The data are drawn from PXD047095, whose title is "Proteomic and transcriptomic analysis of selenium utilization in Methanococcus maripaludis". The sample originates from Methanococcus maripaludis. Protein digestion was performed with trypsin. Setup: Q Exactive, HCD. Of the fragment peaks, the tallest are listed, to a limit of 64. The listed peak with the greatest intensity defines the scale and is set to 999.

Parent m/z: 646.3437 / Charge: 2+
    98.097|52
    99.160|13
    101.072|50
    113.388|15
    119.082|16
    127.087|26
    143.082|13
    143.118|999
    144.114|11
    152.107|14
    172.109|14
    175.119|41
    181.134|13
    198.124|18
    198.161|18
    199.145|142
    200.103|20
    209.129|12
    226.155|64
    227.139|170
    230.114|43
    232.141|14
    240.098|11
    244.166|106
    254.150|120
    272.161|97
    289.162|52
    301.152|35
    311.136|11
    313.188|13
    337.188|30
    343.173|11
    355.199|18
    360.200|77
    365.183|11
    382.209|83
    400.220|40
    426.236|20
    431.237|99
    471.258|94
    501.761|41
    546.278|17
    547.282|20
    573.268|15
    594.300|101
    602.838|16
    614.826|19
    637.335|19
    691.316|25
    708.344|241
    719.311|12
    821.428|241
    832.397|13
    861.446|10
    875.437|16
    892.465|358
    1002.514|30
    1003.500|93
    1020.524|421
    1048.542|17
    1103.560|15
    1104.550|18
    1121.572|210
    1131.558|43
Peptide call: (cam)-LTQALNYAAGGR
Confidence: 80%
Also possible: something else, 20%
Observed mass: 1290.673 Da
Fragment annotation:
- y1, 175.119
- y2, 232.141
- y3, 289.162
- y4, 360.200
- y5, 431.237
- y6, 594.300
- y7, 708.344
- y8, 821.428
- y9, 892.465
- y10, 1020.524
- y11, 1121.572
- b2, 272.161
- b3, 400.220
- b4, 471.258
- b7, 861.446
- y4-NH3, 343.173
- y7-NH3, 691.316
- y9-NH3, 875.437
- y10-NH3, 1003.500
- y11-H2O, 1103.560
- y11-NH3, 1104.550
- b2-H2O, 254.150
- b3-H2O, 382.209
- a1, 143.118
- a2, 244.166
- precursor-H2O(2+), 637.335
- int(AA), 143.082
- int(QA-CO), 172.109
- int(QA), 200.103
- int(TQ), 230.114
- int(TQA), 301.152
- int(QAL), 313.188
- imm. Q, 101.072